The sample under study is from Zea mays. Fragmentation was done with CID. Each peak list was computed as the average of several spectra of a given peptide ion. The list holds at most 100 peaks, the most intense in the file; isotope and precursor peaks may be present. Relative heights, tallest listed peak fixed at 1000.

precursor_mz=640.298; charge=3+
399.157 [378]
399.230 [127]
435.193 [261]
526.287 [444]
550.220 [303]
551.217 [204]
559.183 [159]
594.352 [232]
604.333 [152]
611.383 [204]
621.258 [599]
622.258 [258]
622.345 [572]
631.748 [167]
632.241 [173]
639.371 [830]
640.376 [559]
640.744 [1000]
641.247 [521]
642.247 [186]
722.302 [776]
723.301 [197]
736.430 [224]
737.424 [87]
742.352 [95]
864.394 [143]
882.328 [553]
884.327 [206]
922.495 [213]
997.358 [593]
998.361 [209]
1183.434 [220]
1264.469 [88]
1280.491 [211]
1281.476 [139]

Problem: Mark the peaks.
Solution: 435.193 y3 +EMR | 550.220 y4 +D | 621.258 y5 +A | 722.302 y6 +T | 882.328 y7 +C(+57.02) | 997.358 y8 +D | 1183.434 y9 +W | 1280.491 y10 +P | 526.287 b5 | 736.430 b7 +IP | 922.495 b8 +W | 631.748 y10-18(2+) | 632.241 y10-17(2+) | 622.345 b6-17 | 399.157 internal PWD | 559.183 internal PWDC(+57.02) | 551.217 y4 M+1 | 622.258 y5 M+1 | 723.301 y6 M+1 | 737.424 b7 M+1 | 998.361 y8 M+1 | 1281.476 y10 M+1

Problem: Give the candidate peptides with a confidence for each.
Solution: LVAQNIPWDC(+57.02)TADEMR, secure, 99%

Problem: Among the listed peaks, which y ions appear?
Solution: y3, y4, y5, y6, y7, y8, y9 and y10.

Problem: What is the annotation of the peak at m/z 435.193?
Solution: m/z 435.193 corresponds to y3, i.e. the last 3 residues (EMR), charge 1+.

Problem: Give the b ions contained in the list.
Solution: b5, b7 and b8.